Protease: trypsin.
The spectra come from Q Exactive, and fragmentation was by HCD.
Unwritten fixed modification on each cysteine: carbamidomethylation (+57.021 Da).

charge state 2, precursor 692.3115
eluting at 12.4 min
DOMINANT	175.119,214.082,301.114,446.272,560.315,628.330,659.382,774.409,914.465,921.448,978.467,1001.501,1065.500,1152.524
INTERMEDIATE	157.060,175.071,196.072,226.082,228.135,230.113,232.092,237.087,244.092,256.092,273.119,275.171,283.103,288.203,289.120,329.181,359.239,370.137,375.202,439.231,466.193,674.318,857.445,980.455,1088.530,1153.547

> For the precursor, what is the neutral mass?
The expression (m/z − 1.00728) × 2 evaluates to 1382.608 Da.

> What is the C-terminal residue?
Arginine, R.

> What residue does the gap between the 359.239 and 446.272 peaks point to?
Here the gap is 87.033, a match for serine (S) with its residue mass of 87.032.

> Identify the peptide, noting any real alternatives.
GSSSSGM(ox)DVNSALR
Certainty: firm

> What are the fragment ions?
157.060 = int(SS-H2O), 175.071 = int(SS), 175.119 = y1, 214.082 = b3-H2O, 232.092 = b3, 273.119 = int(NSA), 288.203 = y2, 301.114 = b4-H2O, 359.239 = y3, 446.272 = y4, 560.315 = y5, 659.382 = y6, 774.409 = y7, 857.445 = y8-CH4SO, 914.465 = y9-CH4SO, 921.448 = y8, 978.467 = y9, 1001.501 = y10-CH4SO, 1065.500 = y10, 1088.530 = y11-CH4SO, 1152.524 = y11

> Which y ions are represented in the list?
y1, y2, y3, y4, y5, y6, y7, y8, y9, y10 and y11.

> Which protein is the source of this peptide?
Zinc finger CCCH domain-containing protein 69-like (LOC104231735, A0A1U7WT28, Nicotiana sylvestris), residues 239 to 252; number of other genes with the same peptide: 2.

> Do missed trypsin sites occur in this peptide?
None.

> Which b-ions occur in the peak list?
b3.